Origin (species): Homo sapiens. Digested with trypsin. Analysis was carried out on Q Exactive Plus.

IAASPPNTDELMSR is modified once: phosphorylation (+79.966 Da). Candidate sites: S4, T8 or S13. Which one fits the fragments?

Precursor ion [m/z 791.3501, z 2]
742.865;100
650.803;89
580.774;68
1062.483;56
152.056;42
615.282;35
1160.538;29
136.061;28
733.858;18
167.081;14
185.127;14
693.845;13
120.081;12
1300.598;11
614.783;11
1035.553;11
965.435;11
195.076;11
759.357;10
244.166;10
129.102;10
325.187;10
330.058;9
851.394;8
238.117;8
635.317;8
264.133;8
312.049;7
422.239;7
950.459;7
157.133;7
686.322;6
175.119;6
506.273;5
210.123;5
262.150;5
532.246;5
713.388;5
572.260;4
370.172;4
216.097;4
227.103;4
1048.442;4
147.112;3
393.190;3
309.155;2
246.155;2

Modified at S4: IAAS[Phospho]PPNTDELMSR. The site that agrees with y7 at 851.394, y8 at 965.435 and y9 at 1062.483 is S4 and not T8. Putting the modification on S4 matches y7 at 851.394, y8 at 965.435 and y9 at 1062.483; putting it on S13 does not.

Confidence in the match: 0.99
Peak assignments:
- y9, 1062.483
- b2, 185.127
- y11-H3PO4(2+), 614.783
- y8, 965.435
- b4-H3PO4, 325.187
- y7, 851.394
- y5, 635.317
- b5-H3PO4, 422.239
- a2, 157.133
- y1, 175.119
- y4, 506.273
- y2, 262.150
- y3, 393.190
- int PPN, 309.155